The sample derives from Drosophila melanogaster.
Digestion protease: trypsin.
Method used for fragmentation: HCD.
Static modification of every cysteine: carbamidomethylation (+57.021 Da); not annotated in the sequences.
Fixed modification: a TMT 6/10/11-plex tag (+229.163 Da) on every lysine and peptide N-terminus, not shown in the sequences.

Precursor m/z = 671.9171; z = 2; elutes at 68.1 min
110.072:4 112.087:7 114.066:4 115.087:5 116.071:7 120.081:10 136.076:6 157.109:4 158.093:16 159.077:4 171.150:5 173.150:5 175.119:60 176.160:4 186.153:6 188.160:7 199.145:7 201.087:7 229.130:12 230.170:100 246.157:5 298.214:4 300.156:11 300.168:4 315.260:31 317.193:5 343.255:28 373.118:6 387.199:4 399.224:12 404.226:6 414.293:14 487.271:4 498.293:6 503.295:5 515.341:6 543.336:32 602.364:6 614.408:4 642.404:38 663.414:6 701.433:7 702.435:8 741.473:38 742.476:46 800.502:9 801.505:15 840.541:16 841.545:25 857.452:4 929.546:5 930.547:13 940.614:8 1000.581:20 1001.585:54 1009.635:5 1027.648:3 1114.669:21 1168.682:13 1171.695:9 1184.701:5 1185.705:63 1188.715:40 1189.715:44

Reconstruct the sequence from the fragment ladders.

Precursor m/z = 671.9171, charge = 2+, neutral mass = 1341.820 Da.

The y-ion series, read from the C-terminus, with a start of 19.018 (water plus a proton):
y1 175.119: +156.101 = R
y2 246.157: +71.038 = A
y3 317.193: +71.036 = A
y4 404.226: +87.033 = S
y5 503.295: +99.069 = V
y6 602.364: +99.069 = V
y7 701.433: +99.069 = V
y8 800.502: +99.069 = V
y9 929.546: +129.044 = E
y10 1000.581: +71.035 = A
Last y -> MH+ (whole peptide): 342.25 = L/I with the terminal +229.16

b fragments, read from the N-terminus, starting with one proton (1.007):
b1 343.255: +342.248 = L/I with the terminal +229.16
b2 414.293: +71.038 = A
b3 543.336: +129.043 = E
b4 642.404: +99.068 = V
b5 741.473: +99.069 = V
b6 840.541: +99.068 = V

IAEVVVVSAAR is the matched peptide, and its calculated mass is 1341.818 Da. Note that the steps do not separate L from I.

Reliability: 99%
Peak assignments: y(1) 175.119 | y(2) 246.157 | y(3) 317.193 | y(4) 404.226 | y(5) 503.295 | y(6) 602.364 | y(7) 701.433 | y(8) 800.502 | y(9) 929.546 | y(10) 1000.581 | b(1) 343.255 | b(2) 414.293 | b(3) 543.336 | b(4) 642.404 | b(5) 741.473 | b(6) 840.541 | y(1)-H2O 157.109 | y(1)-NH3 158.093 | y(2)-NH3 229.130 | y(3)-NH3 300.168 | y(4)-NH3 387.199 | a(1) 315.260 | a(3) 515.341 | a(4) 614.408 | internal VVV 298.214 | internal AEV 300.156 | internal AEVV 399.224 | immonium R-NH3 112.087 | whole tag 230.170